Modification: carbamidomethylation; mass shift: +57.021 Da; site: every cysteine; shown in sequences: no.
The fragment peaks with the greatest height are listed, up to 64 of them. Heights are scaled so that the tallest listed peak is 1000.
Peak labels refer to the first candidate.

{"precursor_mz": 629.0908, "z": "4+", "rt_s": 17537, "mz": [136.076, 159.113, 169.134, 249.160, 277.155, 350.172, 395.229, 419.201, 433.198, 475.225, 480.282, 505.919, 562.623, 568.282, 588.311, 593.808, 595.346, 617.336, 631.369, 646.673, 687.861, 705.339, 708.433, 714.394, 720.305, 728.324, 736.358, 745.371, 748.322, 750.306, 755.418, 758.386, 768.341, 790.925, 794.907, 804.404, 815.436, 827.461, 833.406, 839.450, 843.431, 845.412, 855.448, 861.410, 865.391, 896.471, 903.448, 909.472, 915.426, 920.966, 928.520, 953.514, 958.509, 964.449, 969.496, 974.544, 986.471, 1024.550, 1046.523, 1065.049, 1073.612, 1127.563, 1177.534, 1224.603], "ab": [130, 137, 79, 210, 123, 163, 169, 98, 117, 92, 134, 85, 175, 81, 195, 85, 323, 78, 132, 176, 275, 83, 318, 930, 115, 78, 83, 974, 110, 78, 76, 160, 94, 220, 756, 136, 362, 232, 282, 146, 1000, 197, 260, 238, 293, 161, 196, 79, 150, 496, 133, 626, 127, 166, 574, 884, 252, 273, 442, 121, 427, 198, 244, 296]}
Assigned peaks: y4 = 480.282; y5 +H = 617.336; y6 +P = 714.394; y7 +L = 827.461; y8 +F = 974.544; y9 +V = 1073.612; y13²⁺ = 755.418; y14²⁺ +A = 790.925; y15²⁺ +E = 855.448; y16²⁺ +M = 920.966; y17²⁺ +P = 969.496; y17³⁺ = 646.673; b3 +SVY = 350.172; b20²⁺ = 1127.563; a2 = 159.113; int. PHGYL = 568.282; imm(Y) = 136.076
Candidate sequences:
  SVYIIPMEALEGHVFLPHGYLK | 99%
Formula: C120H181N27O30S
Theoretical neutral mass: 2512.3188 Da
Intensity explained: 32%
Backbone bonds with an ion: 13 of 21
From protein: Putative transmembrane protein (BN1205_044900, B9PU35)
Neutral mass: 2512.334 Da
Order taken from the database: S1-Y3, L10-H13, G19-Y20, L21-K22

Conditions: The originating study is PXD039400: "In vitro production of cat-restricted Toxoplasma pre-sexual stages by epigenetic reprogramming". Organisms in this study: Homo sapiens and Toxoplasma gondii RH. Conditions of this sample: strain: RH AP2XII-1 mAID / AP2XI-2 mAID; material: infected human foreskin fibroblast cells; genotype: AP2XII-1 and AP2XI-2 conditional double knockdown (auxin-inducible degron); treatment: indole-3-acetic acid (AP2 depletion); time: 48 h; medium: DMEM with 10% fetal bovine serum. Enzyme used for proteolysis: trypsin. Spectra from Q Exactive HF.